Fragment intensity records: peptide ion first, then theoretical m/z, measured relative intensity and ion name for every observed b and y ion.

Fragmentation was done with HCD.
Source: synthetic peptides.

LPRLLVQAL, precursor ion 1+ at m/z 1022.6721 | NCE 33
367.2452	145 <b3>;
480.3293	73 <b4>;
593.4133	108 <b5>;
692.4818	125 <b6>;
812.5353	204 <y7>;
820.5403	132 <b7>;
891.5775	109 <b8>;
909.5880	999 <y8>

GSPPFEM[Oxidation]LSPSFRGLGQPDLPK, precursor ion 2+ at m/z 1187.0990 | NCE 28
244.1656	351 <y2>;
357.2496	345 <y3>;
569.3293	425 <y5>;
762.3127	50 <b7>;
875.3968	78 <b8>;
879.9640	57 <y16^2>;
962.4288	66 <b9>;
1065.5199	162 <b20^2>;
1115.0723	999 <y20^2>;
1411.7692	206 <y13>;
1498.8013	199 <y14>;
1611.8854	93 <y15>;
1758.9208	59 <y16>;
1804.8687	113 <b17>

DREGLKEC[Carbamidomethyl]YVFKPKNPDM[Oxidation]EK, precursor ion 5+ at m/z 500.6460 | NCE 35
147.1128	526 <y1>;
201.0926	16 <b3^2>;
229.6033	21 <b4^2>;
272.1353	127 <b2>;
286.1454	326 <b5^2>;
318.1389	799 <y5^2>;
325.4919	42 <y8^3>;
350.1928	37 <b6^2>;
368.1902	14 <y9^3>;
401.1779	130 <b3>;
414.7141	272 <b7^2>;
417.2130	27 <y10^3>;
439.2078	71 <y7^2>;
458.1994	292 <b4>;
487.7342	582 <y8^2>;
494.7295	971 <b8^2>;
509.2538	15 <b12^3>;
538.2177	218 <y4>;
541.6047	47 <b13^3>;
551.7817	139 <y9^2>;
571.2834	999 <b5>;
576.2611	377 <b9^2>;
584.3030	291 <b14^3>;
622.3173	84 <b15^3>;
625.3159	196 <y10^2>;
625.7953	181 <b10^2>;
635.2705	477 <y5>;
674.8501	49 <y11^2>;
699.3784	174 <b6>;
749.3134	138 <y6>;
756.3818	29 <y12^2>;
763.3770	34 <b12^2>;
828.4210	71 <b7>;
877.4084	34 <y7>;
974.4612	145 <y8>

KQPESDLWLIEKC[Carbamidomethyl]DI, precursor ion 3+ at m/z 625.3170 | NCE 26
132.1019	633 <y1>;
247.1288	99 <y2>;
389.1942	164 <y6^2>;
407.1595	106 <y3>;
445.7362	154 <y7^2>;
492.7429	227 <b8^2>;
535.2545	267 <y4>;
664.2971	647 <y5>;
685.3151	147 <b6>;
777.3811	999 <y6>;
798.3992	859 <b7>;
814.4111	166 <b13^2>;
890.4652	576 <y7>;
984.4785	555 <b8>;
1097.5626	174 <b9>

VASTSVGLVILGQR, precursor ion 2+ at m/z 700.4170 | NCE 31
171.1128	138 <b2>;
175.1190	36 <y1>;
258.1448	55 <b3>;
303.1775	16 <y2>;
359.1925	13 <b4>;
360.1990	156 <y3>;
446.2245	37 <b5>;
473.2831	139 <y4>;
545.2930	15 <b6>;
586.3671	245 <y5>;
602.3144	4 <b7>;
685.4355	291 <y6>;
715.3985	18 <b8>;
798.5196	155 <y7>;
814.4669	11 <b9>;
855.5411	999 <y8>;
927.5510	3 <b10>;
954.6095	287 <y9>;
1041.6415	275 <y10>;
1142.6892	86 <y11>;
1229.7212	144 <y12>;
1300.7583	27 <y13>

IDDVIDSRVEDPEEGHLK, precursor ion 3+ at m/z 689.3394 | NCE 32
147.1128	426 <y1>;
229.1183	524 <b2>;
260.1969	200 <y2>;
344.1452	998 <b3>;
397.2558	109 <y3>;
405.2112	90 <y7^2>;
443.2137	170 <b4>;
454.2773	256 <y4>;
583.3198	142 <y5>;
671.3246	240 <b6>;
698.3468	908 <y12^2>;
755.8602	495 <y13^2>;
809.4152	991 <y7>;
812.4023	999 <y14^2>;
861.9365	389 <y15^2>;
903.9106	139 <b16^2>;
914.4578	242 <b8>;
919.4500	784 <y16^2>;
924.4421	146 <y8>;
976.9634	771 <y17^2>

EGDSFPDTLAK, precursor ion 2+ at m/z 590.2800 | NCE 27
147.1128	24 <y1>;
187.0713	15 <b2>;
218.1499	37 <y2>;
302.0983	26 <b3>;
322.6843	36 <y6^2>;
331.2340	20 <y3>;
389.1303	22 <b4>;
396.2185	27 <y7^2>;
432.2816	51 <y4>;
497.2480	1 <y9^2>;
536.1987	19 <b5>;
547.3086	35 <y5>;
644.3614	999 <y6>;
791.4298	122 <y7>;
878.4618	73 <y8>;
993.4888	37 <y9>;
1033.4473	1 <b10>;
1050.5103	22 <y10>

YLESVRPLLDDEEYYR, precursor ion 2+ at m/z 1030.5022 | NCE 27
175.1190	396 <y1>;
501.2456	262 <y3>;
630.2882	351 <y4>;
748.3988	190 <b6>;
759.3308	999 <y5>;
827.9072	767 <y13^2>;
874.3577	889 <y6>;
1186.6466	712 <b10>;
1301.6736	761 <b11>;
1312.6056	704 <y10>;
1430.7162	327 <b12>;
1559.7588	226 <b13>;
1885.8854	263 <b15>

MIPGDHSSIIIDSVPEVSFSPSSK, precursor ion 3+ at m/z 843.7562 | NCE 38
147.1128	101 <y1>;
234.1448	200 <y2>;
321.1768	112 <y3>;
418.2296	999 <y4>;
469.7237	117 <b9^2>;
505.2617	512 <y5>;
526.2657	71 <b10^2>;
532.7666	147 <y10^2>;
652.3301	186 <y6>;
738.3239	47 <b7>;
739.3621	409 <y7>;
825.3560	130 <b8>;
838.4305	367 <y8>;
938.4400	291 <b9>;
967.4731	168 <y9>;
1051.5240	275 <b10>;
1064.5259	661 <y10>;
1164.6082	66 <b11>;
1279.6351	54 <b12>;
1366.6671	67 <b13>

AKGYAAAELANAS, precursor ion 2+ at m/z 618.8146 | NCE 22
106.0499	35 <y1>;
177.0870	245 <y2>;
200.1394	61 <b2>;
257.1608	8 <b3>;
291.1299	194 <y3>;
362.1670	106 <y4>;
381.6927	11 <b8^2>;
420.2242	82 <b4>;
438.2347	72 <b9^2>;
473.7533	114 <b10^2>;
475.2511	98 <y5>;
491.2613	122 <b5>;
530.7747	729 <b11^2>;
562.2984	205 <b6>;
566.2933	999 <b12^2>;
583.2960	10 <y12^2>;
604.2937	80 <y6>;
633.3355	176 <b7>;
675.3308	64 <y7>;
746.3679	33 <y8>;
762.3781	182 <b8>;
817.4050	24 <y9>;
875.4622	216 <b9>;
946.4993	294 <b10>;
1037.4899	13 <y11>;
1060.5422	218 <b11>;
1131.5793	17 <b12>

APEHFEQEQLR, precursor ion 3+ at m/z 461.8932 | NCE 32
169.0972	83 <b2>;
175.1190	502 <y1>;
208.6344	7 <y3^2>;
288.2030	438 <y2>;
291.6372	14 <b5^2>;
298.1397	10 <b3>;
337.1850	18 <y5^2>;
356.1585	62 <b6^2>;
416.2616	813 <y3>;
420.1878	28 <b7^2>;
435.1987	132 <b4>;
475.2405	18 <y7^2>;
484.7090	17 <b8^2>;
543.7700	971 <y8^2>;
545.3042	999 <y4>;
582.2671	129 <b5>;
605.2804	41 <b10^2>;
608.2913	180 <y9^2>;
656.8177	578 <y10^2>;
673.3628	726 <y5>;
711.3097	135 <b6>;
802.4053	549 <y6>;
839.3682	56 <b7>;
949.4738	766 <y7>;
968.4108	16 <b8>;
1086.5327	132 <y8>;
1215.5753	37 <y9>

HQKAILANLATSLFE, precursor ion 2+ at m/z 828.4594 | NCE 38
148.0604	383 <y1>;
266.1248	473 <b2>;
295.1288	999 <y2>;
381.7347	123 <b7^2>;
394.2197	118 <b3>;
438.7561	266 <b8^2>;
465.2568	180 <b4>;
495.2982	474 <b9^2>;
530.8167	206 <b10^2>;
578.3409	396 <b5>;
581.3406	113 <b11^2>;
691.4250	311 <b6>;
762.4621	235 <b7>;
876.5050	305 <b8>;
989.5891	248 <b9>;
1060.6262	161 <b10>;
1161.6738	71 <b11>

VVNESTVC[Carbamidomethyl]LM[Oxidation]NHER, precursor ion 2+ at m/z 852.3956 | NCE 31
175.1190	177 <y1>;
199.1441	395 <b2>;
304.1616	222 <y2>;
313.1870	371 <b3>;
441.2205	205 <y3>;
442.2296	261 <b4>;
555.2634	273 <y4>;
631.7844	157 <y10^2>;
696.3057	55 <y11^2>;
702.2988	232 <y5>;
753.3272	556 <y12^2>;
802.8614	147 <y13^2>;
815.3829	221 <y6>;
975.4135	999 <y7>;
1074.4819	466 <y8>;
1175.5295	508 <y9>;
1262.5616	473 <y10>;
1263.5708	169 <b11>;
1391.6042	80 <y11>;
1505.6471	182 <y12>